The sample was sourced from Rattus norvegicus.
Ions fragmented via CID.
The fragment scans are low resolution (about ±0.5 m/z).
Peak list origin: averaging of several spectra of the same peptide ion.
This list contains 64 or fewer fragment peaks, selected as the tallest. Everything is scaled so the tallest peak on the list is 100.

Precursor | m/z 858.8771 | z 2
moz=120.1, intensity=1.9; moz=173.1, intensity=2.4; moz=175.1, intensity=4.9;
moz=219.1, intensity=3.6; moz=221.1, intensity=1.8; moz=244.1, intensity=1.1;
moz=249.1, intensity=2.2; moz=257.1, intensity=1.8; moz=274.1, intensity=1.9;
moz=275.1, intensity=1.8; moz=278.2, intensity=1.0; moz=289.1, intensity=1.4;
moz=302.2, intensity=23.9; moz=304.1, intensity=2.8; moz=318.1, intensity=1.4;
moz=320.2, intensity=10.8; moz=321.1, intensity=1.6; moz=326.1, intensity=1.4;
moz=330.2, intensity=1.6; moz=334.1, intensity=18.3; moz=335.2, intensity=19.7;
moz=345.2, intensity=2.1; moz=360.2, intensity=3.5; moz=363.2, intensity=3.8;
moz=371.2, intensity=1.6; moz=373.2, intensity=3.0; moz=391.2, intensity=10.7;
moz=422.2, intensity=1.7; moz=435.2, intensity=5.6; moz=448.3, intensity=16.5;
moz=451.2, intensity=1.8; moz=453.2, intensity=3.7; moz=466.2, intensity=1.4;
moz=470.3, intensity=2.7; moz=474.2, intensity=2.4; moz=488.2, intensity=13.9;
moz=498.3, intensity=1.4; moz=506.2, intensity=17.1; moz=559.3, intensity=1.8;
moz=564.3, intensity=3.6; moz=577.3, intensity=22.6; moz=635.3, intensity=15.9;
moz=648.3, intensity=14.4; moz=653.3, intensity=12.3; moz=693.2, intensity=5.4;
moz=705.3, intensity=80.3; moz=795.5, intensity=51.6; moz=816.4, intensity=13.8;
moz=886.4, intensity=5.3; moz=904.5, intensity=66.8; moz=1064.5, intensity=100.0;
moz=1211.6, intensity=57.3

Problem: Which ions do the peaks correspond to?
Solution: 175.1 y1 | 335.2 y2 | 448.3 y3 | 577.3 y4 | 648.3 y5 | 705.3 y6 | 904.5 y8 | 1064.5 y9 | 1211.6 y10 | 173.1 b2 | 320.2 b3 | 391.2 b4 | 506.2 b5 | 653.3 b6 | 816.4 y7-NH3 | 886.4 y8-H2O | 302.2 b3-H2O | 373.2 b4-H2O | 488.2 b5-H2O | 635.3 b6-H2O | 795.5 b7-H2O | 363.2 a4 | 120.1 imm(F)

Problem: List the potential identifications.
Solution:
#1 ATFADFC[Carbamidomethyl]AQGAEIC[Carbamidomethyl]R, probability 99%

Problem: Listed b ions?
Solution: b2, b3, b4, b5 and b6.

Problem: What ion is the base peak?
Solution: The ion y9 gives the peak at m/z 1064.5; it corresponds to the last 9 residues (CAQGAEICR), charge 1+.

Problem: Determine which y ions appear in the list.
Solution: y1, y2, y3, y4, y5, y6, y8, y9 and y10.